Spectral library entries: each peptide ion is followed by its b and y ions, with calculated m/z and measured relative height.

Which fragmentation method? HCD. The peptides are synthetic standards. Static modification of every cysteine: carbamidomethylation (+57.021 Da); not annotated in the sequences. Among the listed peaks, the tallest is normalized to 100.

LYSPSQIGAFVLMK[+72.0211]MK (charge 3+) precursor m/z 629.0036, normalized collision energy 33
147.113 11.8% "y1"; 277.155 25.9% "b2"; 278.153 21.7% "y2";
361.701 3.4% "y5++"; 364.187 9.6% "b3"; 478.269 52.7% "y3";
609.310 72.6% "y4"; 676.330 24.0% "b6"; 722.394 100.0% "y5";
789.414 8.4% "b7"; 821.462 38.5% "y6"; 846.436 8.8% "b8";
917.473 15.7% "b9"; 968.531 26.0% "y7"; 1039.568 9.1% "y8";
1064.541 9.6% "b10"; 1096.589 32.1% "y9"; 1209.673 8.2% "y10"

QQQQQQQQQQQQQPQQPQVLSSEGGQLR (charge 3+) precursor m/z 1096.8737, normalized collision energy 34
175.119 11.8% "y1"; 257.124 41.0% "b2"; 385.183 32.6% "b3";
513.242 16.5% "b4"; 530.305 15.5% "y5"; 635.841 4.7% "y12++";
641.300 13.9% "b5"; 659.347 5.0% "y6"; 746.379 10.9% "y7";
769.359 10.2% "b6"; 812.426 8.1% "y15++"; 833.411 39.7% "y8";
897.417 11.9% "b7"; 946.495 34.5% "y9"; 1025.476 7.7% "b8";
1045.564 14.5% "y10"; 1153.534 8.9% "b9"; 1173.622 6.5% "y11";
1270.675 100.0% "y12"; 1398.734 10.7% "y13"; 1623.845 30.2% "y15"

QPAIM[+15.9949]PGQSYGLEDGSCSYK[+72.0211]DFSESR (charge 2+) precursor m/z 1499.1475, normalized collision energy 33
175.119 30.8% "y1"; 226.119 19.0% "b2"; 262.151 53.9% "y2";
297.156 21.7% "b3"; 391.194 10.6% "y3"; 478.226 39.0% "y4";
557.275 15.5% "b5"; 625.294 100.0% "y5"; 740.321 43.0% "y6";
940.437 28.5% "y7"; 1103.500 28.9% "y8"; 1190.532 18.8% "y9"

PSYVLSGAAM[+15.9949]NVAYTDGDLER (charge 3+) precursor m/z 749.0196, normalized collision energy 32
175.119 82.9% "y1"; 185.092 39.7% "b2"; 304.162 9.7% "y2";
348.155 49.8% "b3"; 417.246 51.6% "y3"; 447.224 22.1% "b4";
484.720 4.4% "y8++"; 532.273 25.1% "y4"; 560.308 15.3% "b5";
589.294 77.1% "y5"; 647.340 10.0% "b6"; 771.349 2.5% "y14++";
805.369 62.3% "y7"; 846.436 54.2% "b9"; 968.432 64.3% "y8";
993.471 4.3% "b10"; 1039.469 100.0% "y9"; 1206.582 9.7% "b12"